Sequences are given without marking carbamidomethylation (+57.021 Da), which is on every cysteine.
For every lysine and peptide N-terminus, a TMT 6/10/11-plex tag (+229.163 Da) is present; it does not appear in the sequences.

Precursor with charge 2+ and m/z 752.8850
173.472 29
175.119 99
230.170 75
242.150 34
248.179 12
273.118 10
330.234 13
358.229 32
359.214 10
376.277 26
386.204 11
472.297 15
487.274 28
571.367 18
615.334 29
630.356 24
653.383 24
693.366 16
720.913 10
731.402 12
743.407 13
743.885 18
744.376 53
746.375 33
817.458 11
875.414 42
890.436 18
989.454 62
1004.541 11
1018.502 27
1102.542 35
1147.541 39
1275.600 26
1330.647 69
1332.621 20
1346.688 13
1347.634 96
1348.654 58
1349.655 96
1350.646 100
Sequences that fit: {"QEQMENILDR": 0.99}
Modifications: only the fixed ones
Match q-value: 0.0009
Species: Chlamydomonas reinhardtii
Order not fixed by the main ion series: L8-D9
Fragment ions: [(175.119, "y1"), (230.170, "tag ion"), (273.118, "y2-NH3"), (330.234, "a1"), (358.229, "b1"), (386.204, "y3-NH3"), (487.274, "b2"), (615.334, "b3"), (630.356, "y5"), (743.885, "prec-H2O^2+"), (744.376, "prec-NH3^2+"), (746.375, "b4"), (875.414, "b5"), (890.436, "y7"), (989.454, "b6"), (1018.502, "y8"), (1102.542, "b7"), (1147.541, "y9"), (1330.647, "b9")]

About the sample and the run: The sample under study is from Chlamydomonas reinhardtii. Sample details: material: extracellular vesicles from culture medium. Digest: trypsin. Instrument and fragmentation method: Orbitrap Fusion, HCD.